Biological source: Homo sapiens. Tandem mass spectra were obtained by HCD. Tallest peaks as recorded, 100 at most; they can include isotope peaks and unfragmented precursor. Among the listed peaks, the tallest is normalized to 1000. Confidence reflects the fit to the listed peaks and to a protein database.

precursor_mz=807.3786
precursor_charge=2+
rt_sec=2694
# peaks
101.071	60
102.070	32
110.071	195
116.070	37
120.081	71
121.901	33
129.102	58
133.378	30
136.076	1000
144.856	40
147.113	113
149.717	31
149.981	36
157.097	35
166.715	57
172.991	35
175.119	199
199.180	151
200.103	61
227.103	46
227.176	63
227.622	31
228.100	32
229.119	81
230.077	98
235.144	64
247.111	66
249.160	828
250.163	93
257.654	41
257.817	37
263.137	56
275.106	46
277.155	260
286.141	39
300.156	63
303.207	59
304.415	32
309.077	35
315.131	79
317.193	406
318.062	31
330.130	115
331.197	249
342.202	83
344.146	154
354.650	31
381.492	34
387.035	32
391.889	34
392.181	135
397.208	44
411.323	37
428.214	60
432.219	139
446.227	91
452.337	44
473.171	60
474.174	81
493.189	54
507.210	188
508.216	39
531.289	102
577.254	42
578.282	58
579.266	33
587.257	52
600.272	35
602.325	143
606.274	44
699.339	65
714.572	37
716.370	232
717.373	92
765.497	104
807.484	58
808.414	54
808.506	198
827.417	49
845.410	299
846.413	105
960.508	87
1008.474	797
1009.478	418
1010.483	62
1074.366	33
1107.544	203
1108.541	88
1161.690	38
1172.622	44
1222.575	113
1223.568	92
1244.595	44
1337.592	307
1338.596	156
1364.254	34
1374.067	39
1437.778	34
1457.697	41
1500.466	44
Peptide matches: {"YLDDVYENAVDAAR": 0.99}
Modifications: none
Chemical formula: C70H104N18O26
Monoisotopic mass: 1612.7369 Da
Precursor mass error: +3.5 ppm
Matched intensity: 66%
Backbone bonds with an ion: 11 of 13
Protein match: WASH complex subunit 4 (WASHC4, Q2M389)
Observed mass: 1612.743 Da
Order not fixed by the main ion series: Y1-L2
Peak labels:
136.076  Y immonium
175.119  y1
229.119  internal LD
235.144  internal VY-CO
249.160  a2
250.163  a2 iso1
263.137  internal VY
277.155  b2
286.141  internal AVD
315.131  internal ENA
317.193  y3
330.130  internal DDV
344.146  internal LDD
392.181  b3
432.219  y4
493.189  internal DDVY
507.210  b4
508.216  b4 iso1
531.289  y5
578.282  a5
602.325  y6
606.274  b5
699.339  y7-NH3
716.370  y7
717.373  y7 iso1
845.410  y8
846.413  y8 iso1
1008.474  y9
1009.478  y9 iso1
1010.483  y9 iso2
1107.544  y10
1108.541  y10 iso1
1222.575  y11
1223.568  y11 iso1
1337.592  y12
1338.596  y12 iso1